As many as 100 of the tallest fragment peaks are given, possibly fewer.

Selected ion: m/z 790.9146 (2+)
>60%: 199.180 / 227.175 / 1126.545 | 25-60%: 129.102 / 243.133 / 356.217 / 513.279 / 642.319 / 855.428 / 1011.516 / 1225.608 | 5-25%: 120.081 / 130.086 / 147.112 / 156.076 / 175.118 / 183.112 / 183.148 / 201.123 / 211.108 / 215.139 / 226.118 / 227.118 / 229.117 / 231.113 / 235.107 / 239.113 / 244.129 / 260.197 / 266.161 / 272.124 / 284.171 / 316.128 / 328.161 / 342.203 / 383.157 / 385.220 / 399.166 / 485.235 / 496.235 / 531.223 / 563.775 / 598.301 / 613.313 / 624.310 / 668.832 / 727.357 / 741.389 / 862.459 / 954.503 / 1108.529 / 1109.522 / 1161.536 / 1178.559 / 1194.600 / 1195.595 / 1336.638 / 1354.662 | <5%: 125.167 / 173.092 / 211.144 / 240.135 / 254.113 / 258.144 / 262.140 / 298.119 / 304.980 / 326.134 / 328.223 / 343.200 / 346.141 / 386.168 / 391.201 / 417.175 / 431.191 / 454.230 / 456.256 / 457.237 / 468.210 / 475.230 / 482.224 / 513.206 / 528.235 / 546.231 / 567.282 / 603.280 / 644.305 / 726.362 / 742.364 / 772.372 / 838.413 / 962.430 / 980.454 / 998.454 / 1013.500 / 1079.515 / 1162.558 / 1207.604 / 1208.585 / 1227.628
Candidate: ILEVN(+0.98)GVNVEGATHK, 99%
Monoisotopic mass: 1579.8206 Da
Matched intensity: 70%
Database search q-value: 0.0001
Taxon: Mus musculus
Observed mass: 1579.815 Da
Residues whose order the peaks leave open: none
Ions assigned: [(129.102, "y1-H2O"), (130.086, "y1-NH3"), (147.112, "y1"), (173.092, "int(AT)"), (199.180, "a2"), (201.123, "int(EV-CO)"), (211.108, "int(EV-H2O)"), (215.139, "int(LE-CO)"), (227.175, "b2"), (229.117, "int(EV)"), (239.113, "int(TH)"), (243.133, "int(LE)"), (266.161, "y2-H2O"), (272.124, "int(VN(+0.98)G)"), (284.171, "y2"), (328.223, "a3"), (342.203, "int(LEV)"), (356.217, "b3"), (385.220, "y3"), (386.168, "int(N(+0.98)GVN)"), (456.256, "y4"), (513.279, "y5"), (563.775, "y11 2+"), (613.313, "y12 2+"), (624.310, "y6-H2O"), (642.319, "y6"), (668.832, "y13-H2O 2+"), (741.389, "y7"), (838.413, "y8-NH3"), (855.428, "y8"), (954.503, "y9"), (1011.516, "y10"), (1108.529, "y11-H2O"), (1109.522, "y11-NH3"), (1126.545, "y11"), (1207.604, "y12-H2O"), (1208.585, "y12-NH3"), (1225.608, "y12"), (1336.638, "y13-H2O"), (1354.662, "y13")]

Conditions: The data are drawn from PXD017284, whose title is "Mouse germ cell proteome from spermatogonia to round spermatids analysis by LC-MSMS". Sample from Mus musculus. Sample details: material: male germ cells; time: round spermatids; fraction: fraction 1. Proteins were proteolysed with trypsin. Recorded with HCD fragmentation (instrument: Q Exactive HF).